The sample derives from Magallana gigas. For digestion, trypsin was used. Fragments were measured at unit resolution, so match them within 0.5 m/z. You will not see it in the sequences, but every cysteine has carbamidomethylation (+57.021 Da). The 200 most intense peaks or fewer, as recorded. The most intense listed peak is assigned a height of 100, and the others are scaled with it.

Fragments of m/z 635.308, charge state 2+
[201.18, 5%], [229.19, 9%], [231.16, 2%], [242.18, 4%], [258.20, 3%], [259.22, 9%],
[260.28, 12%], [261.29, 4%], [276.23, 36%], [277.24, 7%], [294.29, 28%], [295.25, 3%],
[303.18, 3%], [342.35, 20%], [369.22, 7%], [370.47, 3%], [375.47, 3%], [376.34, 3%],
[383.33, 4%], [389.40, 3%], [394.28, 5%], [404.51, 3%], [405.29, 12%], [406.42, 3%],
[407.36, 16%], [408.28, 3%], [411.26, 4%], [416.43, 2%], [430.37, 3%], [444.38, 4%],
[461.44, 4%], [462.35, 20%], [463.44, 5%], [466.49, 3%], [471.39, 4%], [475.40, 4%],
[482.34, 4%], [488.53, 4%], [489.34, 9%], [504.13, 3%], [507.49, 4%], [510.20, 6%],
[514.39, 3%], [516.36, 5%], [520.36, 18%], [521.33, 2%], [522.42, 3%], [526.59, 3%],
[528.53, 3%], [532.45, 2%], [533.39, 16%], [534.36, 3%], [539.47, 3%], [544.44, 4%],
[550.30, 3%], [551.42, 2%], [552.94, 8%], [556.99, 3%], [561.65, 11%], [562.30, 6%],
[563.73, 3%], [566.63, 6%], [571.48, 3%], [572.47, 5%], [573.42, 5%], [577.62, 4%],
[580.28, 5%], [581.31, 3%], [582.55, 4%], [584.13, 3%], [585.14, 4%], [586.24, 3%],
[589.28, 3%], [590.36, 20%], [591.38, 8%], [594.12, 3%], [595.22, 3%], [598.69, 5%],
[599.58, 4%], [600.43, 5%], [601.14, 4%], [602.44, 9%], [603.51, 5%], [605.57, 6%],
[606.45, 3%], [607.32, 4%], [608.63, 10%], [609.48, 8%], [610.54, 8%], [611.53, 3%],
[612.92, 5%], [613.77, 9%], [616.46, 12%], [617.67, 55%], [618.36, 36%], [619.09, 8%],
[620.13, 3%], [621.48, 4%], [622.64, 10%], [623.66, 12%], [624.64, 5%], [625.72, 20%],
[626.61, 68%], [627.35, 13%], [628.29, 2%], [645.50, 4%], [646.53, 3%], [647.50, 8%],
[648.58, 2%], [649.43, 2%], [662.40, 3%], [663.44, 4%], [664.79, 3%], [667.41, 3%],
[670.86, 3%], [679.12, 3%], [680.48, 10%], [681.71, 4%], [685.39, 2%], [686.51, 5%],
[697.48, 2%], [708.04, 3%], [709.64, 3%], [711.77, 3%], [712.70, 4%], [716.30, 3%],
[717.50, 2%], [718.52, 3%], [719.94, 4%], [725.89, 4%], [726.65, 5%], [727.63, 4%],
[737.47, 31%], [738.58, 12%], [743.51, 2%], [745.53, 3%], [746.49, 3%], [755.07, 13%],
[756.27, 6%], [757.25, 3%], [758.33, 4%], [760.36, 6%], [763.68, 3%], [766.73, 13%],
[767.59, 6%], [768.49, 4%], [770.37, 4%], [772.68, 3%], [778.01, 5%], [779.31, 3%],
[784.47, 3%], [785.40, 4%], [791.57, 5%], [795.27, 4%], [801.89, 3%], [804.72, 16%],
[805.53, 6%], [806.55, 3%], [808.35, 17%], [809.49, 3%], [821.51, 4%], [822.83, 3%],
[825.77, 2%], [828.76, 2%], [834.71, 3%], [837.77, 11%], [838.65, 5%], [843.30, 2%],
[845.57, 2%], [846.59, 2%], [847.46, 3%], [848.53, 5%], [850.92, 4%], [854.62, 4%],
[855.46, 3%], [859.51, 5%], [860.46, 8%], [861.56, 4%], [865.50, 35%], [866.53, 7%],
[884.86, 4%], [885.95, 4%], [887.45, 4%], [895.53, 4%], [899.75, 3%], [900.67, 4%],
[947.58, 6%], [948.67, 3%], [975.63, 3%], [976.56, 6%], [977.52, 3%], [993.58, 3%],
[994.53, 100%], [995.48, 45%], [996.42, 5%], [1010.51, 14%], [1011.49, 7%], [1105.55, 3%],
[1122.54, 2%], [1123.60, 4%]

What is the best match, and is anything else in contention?
* FQEQFQSDLK, probability 0.99

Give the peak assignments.
  258.20 b2-H2O
  259.22 b2-NH3
  260.28 y2
  276.23 b2
  405.29 b3
  406.42 b3 M+1
  462.35 y4
  463.44 y4 M+1
  533.39 b4
  534.36 b4 M+1
  590.36 y5
  591.38 y5 M+1
  626.61 precursor-H2O²⁺
  662.40 b5-H2O
  680.48 b5
  737.47 y6
  738.58 y6 M+1
  808.35 b6
  809.49 b6 M+1
  865.50 y7
  866.53 y7 M+1
  895.53 b7
  976.56 y8-H2O
  994.53 y8
  995.48 y8 M+1
  1010.51 b8
  1011.49 b8 M+1
  1123.60 b9

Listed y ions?
y2, y4, y5, y6, y7 and y8.

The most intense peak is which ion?
Peak m/z 994.53 -> y8: the last 8 residues (EQFQSDLK), charge 1+.

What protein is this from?
Transient receptor potential cation channel subfamily M member 3 (A0A8W8NHN9), residues 459 to 468 (shared; other genes: 4).

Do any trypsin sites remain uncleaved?
Missed cleavages: none.